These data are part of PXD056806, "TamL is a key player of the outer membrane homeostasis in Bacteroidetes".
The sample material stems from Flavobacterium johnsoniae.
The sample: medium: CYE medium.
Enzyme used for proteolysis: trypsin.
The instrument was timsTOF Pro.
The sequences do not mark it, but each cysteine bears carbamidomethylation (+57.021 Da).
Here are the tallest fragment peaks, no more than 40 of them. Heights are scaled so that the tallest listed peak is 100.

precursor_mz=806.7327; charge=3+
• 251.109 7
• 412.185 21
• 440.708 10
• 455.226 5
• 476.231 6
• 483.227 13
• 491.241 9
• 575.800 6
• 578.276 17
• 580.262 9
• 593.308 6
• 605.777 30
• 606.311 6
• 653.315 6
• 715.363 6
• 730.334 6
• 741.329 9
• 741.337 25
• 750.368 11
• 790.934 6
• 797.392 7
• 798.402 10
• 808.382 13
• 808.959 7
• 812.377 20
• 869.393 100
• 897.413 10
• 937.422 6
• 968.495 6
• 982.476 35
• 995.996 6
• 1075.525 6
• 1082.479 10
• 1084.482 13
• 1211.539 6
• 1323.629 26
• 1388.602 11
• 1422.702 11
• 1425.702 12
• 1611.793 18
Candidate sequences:
1) TFYAQGQTGQQLLLGAYSAMNR - 0.99
Mods: none | Molecular formula: C106H164N30O33S | Precursor mass error: -1.4 ppm | Explained intensity: 55% | Backbone bonds with an ion: 11 of 21 | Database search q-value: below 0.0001 | Residues whose order the peaks leave open: T1-Y3, Q5-T8, G9-Q10, Q11-L12, A19-R22
Fragment annotation:
• 251.109 7 none
• 412.185 21 b3
• 440.708 10 none
• 455.226 5 none
• 476.231 6 none
• 483.227 13 b4
• 491.241 9 y4
• 575.800 6 none
• 578.276 17 y5
• 580.262 9 none
• 593.308 6 none
• 605.777 30 none
• 606.311 6 none
• 653.315 6 none
• 715.363 6 none
• 730.334 6 none
• 741.329 9 none
• 741.337 25 y6
• 750.368 11 none
• 790.934 6 none
• 797.392 7 none
• 798.402 10 none
• 808.382 13 none
• 808.959 7 none
• 812.377 20 y7
• 869.393 100 y8
• 897.413 10 b8
• 937.422 6 b9-NH3
• 968.495 6 y18++
• 982.476 35 y9
• 995.996 6 none
• 1075.525 6 none
• 1082.479 10 b10
• 1084.482 13 none
• 1211.539 6 none
• 1323.629 26 b12
• 1388.602 11 none
• 1422.702 11 none
• 1425.702 12 none
• 1611.793 18 none